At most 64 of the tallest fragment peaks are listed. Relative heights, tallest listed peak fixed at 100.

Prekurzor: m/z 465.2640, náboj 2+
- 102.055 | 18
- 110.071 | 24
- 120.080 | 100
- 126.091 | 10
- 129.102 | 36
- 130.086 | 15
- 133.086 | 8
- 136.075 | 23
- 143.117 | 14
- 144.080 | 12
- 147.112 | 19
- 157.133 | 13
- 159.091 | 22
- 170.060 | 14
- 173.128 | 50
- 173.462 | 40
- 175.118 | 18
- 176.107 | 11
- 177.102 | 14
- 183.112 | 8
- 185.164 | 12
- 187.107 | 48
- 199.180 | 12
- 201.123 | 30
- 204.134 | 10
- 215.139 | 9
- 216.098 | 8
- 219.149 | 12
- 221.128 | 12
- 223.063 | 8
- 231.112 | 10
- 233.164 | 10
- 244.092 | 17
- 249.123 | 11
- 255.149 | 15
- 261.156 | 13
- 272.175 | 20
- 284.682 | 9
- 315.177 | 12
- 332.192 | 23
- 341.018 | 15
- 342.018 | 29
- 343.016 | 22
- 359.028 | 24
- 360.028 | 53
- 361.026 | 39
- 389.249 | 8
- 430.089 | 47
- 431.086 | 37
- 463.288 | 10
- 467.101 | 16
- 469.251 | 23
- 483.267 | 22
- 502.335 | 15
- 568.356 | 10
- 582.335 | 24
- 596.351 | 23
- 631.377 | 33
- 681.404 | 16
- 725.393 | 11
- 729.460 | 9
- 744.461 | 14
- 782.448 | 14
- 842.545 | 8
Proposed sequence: FTVLHAGGK
Certainty: 0.99
PTMs: none
Calculated mass: 928.5131 Da
Precursor mass error: +0.4 ppm
Explained intensity: 31%
Bond coverage: 8 of 8
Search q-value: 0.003
Peptide ends: one end was not made by the enzyme
Matched peaks:
  110.071 imm. H
  120.080 imm. F
  129.102 y1-18
  130.086 y1-17
  147.112 y1
  187.107 y2-17
  204.134 y2
  221.128 a2
  231.112 b2-18
  249.123 b2
  261.156 y3
  332.192 y4
  469.251 y5
  582.335 y6
  681.404 y7
  782.448 y8

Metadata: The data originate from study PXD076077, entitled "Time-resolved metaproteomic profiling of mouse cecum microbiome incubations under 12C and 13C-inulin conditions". The protein sample was treated with trypsin for digestion. Tandem mass spectra were obtained on Orbitrap Fusion by means of HCD fragmentation.